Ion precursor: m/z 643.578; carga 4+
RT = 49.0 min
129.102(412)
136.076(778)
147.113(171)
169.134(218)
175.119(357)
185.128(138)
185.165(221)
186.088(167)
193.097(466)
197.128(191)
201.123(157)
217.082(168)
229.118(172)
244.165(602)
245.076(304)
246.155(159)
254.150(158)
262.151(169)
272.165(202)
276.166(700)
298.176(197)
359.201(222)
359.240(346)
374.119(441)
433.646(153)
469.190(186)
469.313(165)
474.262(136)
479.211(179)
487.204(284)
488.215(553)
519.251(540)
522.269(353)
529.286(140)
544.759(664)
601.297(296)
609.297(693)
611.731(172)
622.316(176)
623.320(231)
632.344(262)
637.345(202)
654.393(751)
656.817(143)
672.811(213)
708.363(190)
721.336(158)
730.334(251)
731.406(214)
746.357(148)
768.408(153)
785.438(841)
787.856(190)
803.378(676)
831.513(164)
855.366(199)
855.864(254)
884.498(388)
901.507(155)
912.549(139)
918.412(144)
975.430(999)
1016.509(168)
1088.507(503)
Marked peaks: 175.119 (y1 +R), 359.201 (y3 +SP), 522.269 (y4 +Y), 609.297 (y5 +S), 746.357 (y6 +H), 803.378 (y7 +G), 918.412 (y8 +D), 975.430 (y9 +G), 488.215 (y9++), 1088.507 (y10 +L), 544.759 (y10++), 601.297 (y11++ +L), 730.334 (y13++ +EE), 787.856 (y14++ +D), 469.313 (b4), 654.393 (b6 +GQ), 785.438 (b7 +M), 884.498 (b8 +V), 479.211 (y9-H2O++), 656.817 (y12-H2O++), 721.336 (y13-H2O++), 768.408 (b7-NH3), 1016.509 (b19-H2O++), 186.088 (internal GQ), 201.123 (internal ID-CO), 217.082 (internal DE-CO), 229.118 (internal ID), 245.076 (internal DE), 374.119 (internal DEE), 487.204 (internal IDEE), 136.076 (imm Y)
Best hit: KQVLGQMVIDEELLGDGHSYSPR
Probability correct: 0.99
Lower-ranked matches: -
Molecular formula: C111H179N31O37S | Protein: Proteasome subunit beta type-4 (PSMB4, P28070) | Neutral mass: 2570.283 Da | Order not shown by the fragments: K1-L4, G5-Q6, S21-P22

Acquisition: The analysed material came from Homo sapiens. Spectra were acquired by HCD fragmentation.